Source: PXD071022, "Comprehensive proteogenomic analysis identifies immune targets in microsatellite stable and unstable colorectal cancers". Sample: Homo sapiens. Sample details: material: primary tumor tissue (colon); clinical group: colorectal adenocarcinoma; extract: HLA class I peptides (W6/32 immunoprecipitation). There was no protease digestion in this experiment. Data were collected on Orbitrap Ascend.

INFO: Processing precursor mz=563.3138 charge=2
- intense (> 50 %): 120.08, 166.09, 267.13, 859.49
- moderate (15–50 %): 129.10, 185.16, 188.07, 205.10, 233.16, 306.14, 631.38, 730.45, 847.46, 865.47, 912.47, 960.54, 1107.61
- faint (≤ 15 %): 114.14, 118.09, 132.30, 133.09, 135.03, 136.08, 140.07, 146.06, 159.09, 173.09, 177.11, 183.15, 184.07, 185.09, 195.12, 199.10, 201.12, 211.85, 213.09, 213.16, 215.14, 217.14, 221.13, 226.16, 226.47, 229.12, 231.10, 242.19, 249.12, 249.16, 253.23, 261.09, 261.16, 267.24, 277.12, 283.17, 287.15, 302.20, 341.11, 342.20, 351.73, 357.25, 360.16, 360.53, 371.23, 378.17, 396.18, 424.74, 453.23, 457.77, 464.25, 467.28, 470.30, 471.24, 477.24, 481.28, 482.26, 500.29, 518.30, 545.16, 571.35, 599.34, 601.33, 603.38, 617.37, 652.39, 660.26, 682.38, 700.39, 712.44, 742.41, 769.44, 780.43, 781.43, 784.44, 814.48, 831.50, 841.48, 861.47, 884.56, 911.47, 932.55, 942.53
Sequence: FLKEIVETF
Match confidence: 99%
Not ruled out: n/a
Modifications: none
Calculated monoisotopic mass: 1124.6118 Da
Mass error: +1.1 ppm
Bond coverage: 6 of 8
From protein: E3 SUMO-protein ligase RanBP2 (RANBP2, P49792)
Organism: Homo sapiens
Neutral mass: 1124.613 Da
Marked peaks: 120.08: imm F | 166.09: y1 | 185.16: internal IV-CO | 201.12: internal VE-CO | 213.09: internal ET-H2O | 213.16: internal IV | 229.12: internal VE | 231.10: internal ET | 233.16: a2 | 242.19: internal LK | 249.12: y2-H2O | 261.16: b2 | 267.13: y2 | 342.20: internal EIV | 371.23: internal LKE | 378.17: y3-H2O | 396.18: y3 | 470.30: internal KEIV | 471.24: internal EIVE | 477.24: y4-H2O | 500.29: b4-H2O | 518.30: b4 | 603.38: a5 | 631.38: b5 | 712.44: b6-H2O | 730.45: b6 | 831.50: a7 | 841.48: b7-H2O | 847.46: y7-H2O | 859.49: b7 | 865.47: y7 | 932.55: a8 | 942.53: b8-H2O | 960.54: b8